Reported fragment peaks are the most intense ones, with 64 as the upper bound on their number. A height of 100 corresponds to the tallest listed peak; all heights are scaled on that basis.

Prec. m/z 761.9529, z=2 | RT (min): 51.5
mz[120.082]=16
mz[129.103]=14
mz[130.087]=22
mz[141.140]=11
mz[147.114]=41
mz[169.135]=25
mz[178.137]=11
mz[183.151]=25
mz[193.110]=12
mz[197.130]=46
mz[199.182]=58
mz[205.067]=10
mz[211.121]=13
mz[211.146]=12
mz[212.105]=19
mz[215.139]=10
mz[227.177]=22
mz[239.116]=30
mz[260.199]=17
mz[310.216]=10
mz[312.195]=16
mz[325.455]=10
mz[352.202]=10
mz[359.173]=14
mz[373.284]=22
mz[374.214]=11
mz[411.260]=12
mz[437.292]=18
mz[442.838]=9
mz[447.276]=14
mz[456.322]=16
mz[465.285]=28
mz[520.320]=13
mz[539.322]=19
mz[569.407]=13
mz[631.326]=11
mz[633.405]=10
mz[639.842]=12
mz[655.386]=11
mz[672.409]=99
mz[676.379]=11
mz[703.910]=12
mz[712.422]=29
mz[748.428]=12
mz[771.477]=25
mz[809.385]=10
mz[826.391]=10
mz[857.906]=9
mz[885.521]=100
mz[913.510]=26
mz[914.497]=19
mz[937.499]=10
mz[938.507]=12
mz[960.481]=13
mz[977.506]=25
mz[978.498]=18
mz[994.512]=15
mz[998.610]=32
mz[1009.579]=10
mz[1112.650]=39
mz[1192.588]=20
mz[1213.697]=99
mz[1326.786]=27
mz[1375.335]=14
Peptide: VPITNINVPSLTVR (almost certain)
PTMs: none
Chemical formula: C68H119N19O20
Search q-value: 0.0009
Neutral mass: 1521.891 Da
Assigned peaks: 672.409 y6, 771.477 y7, 885.521 y8, 998.610 y9, 1112.650 y10, 1213.697 y11, 1326.786 y12, 712.422 y13^2, 197.130 b2, 310.216 b3, 411.260 b4, 655.386 y6-NH3, 703.910 y13-NH3^2, 169.135 a2, 183.151 internal-PI-CO, 211.146 internal-PI, 215.139 internal-IT, 312.195 internal-PIT, 539.322 internal-PITNI

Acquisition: The digestion used trypsin. Setup: Orbitrap Exploris 480, HCD.